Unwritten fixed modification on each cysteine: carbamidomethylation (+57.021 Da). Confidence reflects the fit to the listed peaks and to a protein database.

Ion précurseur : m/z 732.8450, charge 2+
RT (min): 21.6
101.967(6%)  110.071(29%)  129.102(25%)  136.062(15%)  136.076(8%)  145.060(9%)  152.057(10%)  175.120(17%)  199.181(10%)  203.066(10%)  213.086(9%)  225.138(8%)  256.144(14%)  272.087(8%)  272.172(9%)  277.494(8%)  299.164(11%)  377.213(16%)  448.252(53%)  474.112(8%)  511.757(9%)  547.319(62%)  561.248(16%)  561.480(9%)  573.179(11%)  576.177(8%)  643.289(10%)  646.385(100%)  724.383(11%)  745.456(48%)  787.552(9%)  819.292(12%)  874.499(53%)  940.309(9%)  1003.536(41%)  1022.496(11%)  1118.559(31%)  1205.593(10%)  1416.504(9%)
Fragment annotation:
175.12: y(1)+
377.21: y(3)+
448.25: y(4)+
547.32: y(5)+
646.39: y(6)+
745.46: y(7)+
874.50: y(8)+
1003.54: y(9)+
1118.56: y(10)+
1205.59: y(11)+
145.06: b(2)+
819.29: b(8)+
573.18: b(6)-H2O+
203.07: internal SD
Possible peptides:
1. GSDSDEEVVVATTR | 99%
Chemical formula: C58H97N17O27 | Calculated monoisotopic mass: 1463.6740 Da | Precursor neutral mass: 1463.675 Da | Stretches of unproven order: G1-S2

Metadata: In terms of species, the sample is from Homo sapiens. For these spectra the fragmentation method was HCD.